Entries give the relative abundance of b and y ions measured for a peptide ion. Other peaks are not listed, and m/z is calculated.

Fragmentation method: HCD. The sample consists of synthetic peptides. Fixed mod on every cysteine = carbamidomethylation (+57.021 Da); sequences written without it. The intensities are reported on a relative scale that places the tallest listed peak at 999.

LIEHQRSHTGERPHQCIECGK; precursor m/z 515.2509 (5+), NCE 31
{560.289, 999} b14^3; {693.990, 731} y17^3; {493.208, 673} y4; {364.165, 647} y3; {786.356, 559} y13^2
{735.832, 432} y12^2; {739.676, 412} y18^3; {656.319, 370} b16^3; {606.292, 345} y5; {227.175, 332} b2
{204.134, 311} y2; {602.975, 309} b15^3; {782.691, 297} y19^3; {147.113, 274} y1; {766.322, 237} y6
{447.694, 180} y7^2; {570.260, 161} y14^3; {524.573, 139} y13^3; {490.891, 111} y12^3

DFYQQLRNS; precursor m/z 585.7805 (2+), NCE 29
{617.337, 999} y5; {745.395, 959} y6; {908.458, 753} y7; {263.103, 712} b2; {376.194, 601} y3
{489.278, 582} y4; {454.733, 320} y7^2; {426.166, 194} b3; {951.468, 182} b7; {220.093, 145} y2
{554.225, 81} b4; {682.283, 79} b5; {373.201, 64} y6^2; {1065.511, 59} b8; {533.259, 52} b8^2
{476.238, 51} b7^2; {106.050, 45} y1; {795.367, 41} b6; {528.267, 26} y8^2

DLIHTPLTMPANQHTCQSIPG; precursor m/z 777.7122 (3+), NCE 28
{173.092, 999} y2; {1023.480, 148} b18^2; {580.309, 139} b5; {1080.022, 133} b19^2; {479.261, 57} b4
{606.775, 49} y11^2; {229.118, 47} b2; {1022.534, 44} b9; {979.964, 40} b17^2; {342.202, 35} b3
{891.493, 31} b8; {915.935, 28} b16^2; {286.176, 24} y3

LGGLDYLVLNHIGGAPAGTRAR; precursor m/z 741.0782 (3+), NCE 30
{745.421, 999} y15^2; {941.008, 917} y18^2; {695.887, 777} y14^2; {801.963, 750} y16^2; {883.495, 619} y17^2
{1054.572, 505} y21^2; {228.134, 471} b3; {639.345, 377} y13^2; {1026.580, 231} y11; {1026.061, 216} y20^2
{171.113, 186} b2; {582.323, 176} y12^2; {457.252, 176} y10^2; {732.393, 136} b7; {456.245, 132} b5
{619.309, 124} b6; {175.119, 104} y1; {997.550, 90} y19^2; {513.794, 83} y11^2; {913.496, 82} y10
{364.712, 78} y7^2; {341.218, 74} b4; {728.416, 65} y7; {831.454, 50} b17^2; {831.461, 50} b8

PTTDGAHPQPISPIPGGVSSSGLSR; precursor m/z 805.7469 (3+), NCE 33
{1003.517, 999} y11; {502.262, 724} y11^2; {693.353, 304} y7; {906.464, 271} y10; {453.209, 250} b9^2
{680.300, 171} b7; {905.411, 159} b9; {650.320, 150} b13^2; {1412.717, 140} b14; {601.794, 112} b12^2
{849.442, 103} y9; {501.736, 96} b10^2; {1202.580, 88} b12; {606.321, 83} y6; {199.108, 80} b2
{1213.654, 77} y13; {1115.548, 71} b11; {1300.686, 59} y14; {558.278, 57} b11^2; {519.289, 46} y5
{175.119, 46} y1; {792.421, 43} y8; {415.182, 36} b4; {607.330, 33} y13^2; {432.257, 30} y4
{1510.822, 27} y16; {543.241, 24} b6; {777.353, 22} b8; {1002.464, 21} b10; {1159.590, 17} y24^2
{706.862, 16} b14^2; {262.151, 13} y2; {1109.067, 13} y23^2; {755.915, 12} y16^2; {300.155, 11} b3
{1299.633, 11} b13; {340.654, 10} b7^2; {1001.029, 8} y21^2; {389.180, 5} b8^2

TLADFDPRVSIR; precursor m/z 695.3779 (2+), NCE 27
{364.232, 999} y6^2; {727.457, 235} y6; {495.280, 142} y8^2; {663.298, 135} b6; {175.119, 44} y1
{215.139, 29} b2; {1215.637, 25} b11; {588.312, 23} y10^2; {401.203, 15} b4; {552.793, 12} y9^2
{286.176, 7} b3; {916.452, 5} b8; {288.203, 4} y2

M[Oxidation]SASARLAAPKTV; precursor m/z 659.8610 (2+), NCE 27
{875.440, 999} b9; {601.322, 696} b12^2; {444.282, 452} y4; {550.798, 200} b11^2; {804.403, 169} b8
{219.134, 118} y2; {1100.588, 111} b11; {235.075, 90} b2; {515.319, 84} y5; {486.750, 75} b10^2
{438.224, 70} b9^2; {1013.610, 50} y10; {306.112, 40} b3; {347.229, 33} y3; {733.366, 25} b7
{402.705, 19} b8^2; {542.827, 18} y11^2; {972.493, 18} b10; {620.282, 17} b6; {1084.647, 16} y11
{926.578, 16} y9; {586.343, 15} y12^2; {586.356, 15} y6; {855.541, 14} y8; {1171.679, 12} y12
{393.144, 12} b4; {699.440, 10} y7

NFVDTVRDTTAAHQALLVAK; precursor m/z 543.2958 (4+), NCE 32
{603.999, 999} y17^3; {637.022, 784} y18^3; {147.113, 303} y1; {218.150, 284} y2; {543.266, 235} b15^3
{565.656, 222} y16^3; {440.274, 216} y8^2; {614.424, 197} y6; {742.482, 194} y7; {262.119, 184} b2
{686.044, 129} y19^3; {317.218, 96} y3; {361.187, 68} b3; {879.541, 59} y8; {531.974, 58} y15^3
{832.431, 58} b7; {430.302, 55} y4; {475.793, 42} y9^2; {498.951, 39} y14^3; {612.359, 27} y12^2
{905.495, 23} y17^2; {511.311, 22} y10^2; {561.835, 22} y11^2; {870.937, 17} b16^2; {341.210, 13} y10^3

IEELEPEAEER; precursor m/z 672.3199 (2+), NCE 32
{730.337, 999} y6; {243.134, 490} b2; {1101.506, 310} y9; {372.177, 283} b3; {859.379, 283} y7
{972.463, 206} y8; {175.119, 109} y1; {485.261, 89} b4; {504.241, 80} y4; {365.672, 78} y6^2
{304.162, 73} y2; {1230.548, 71} y10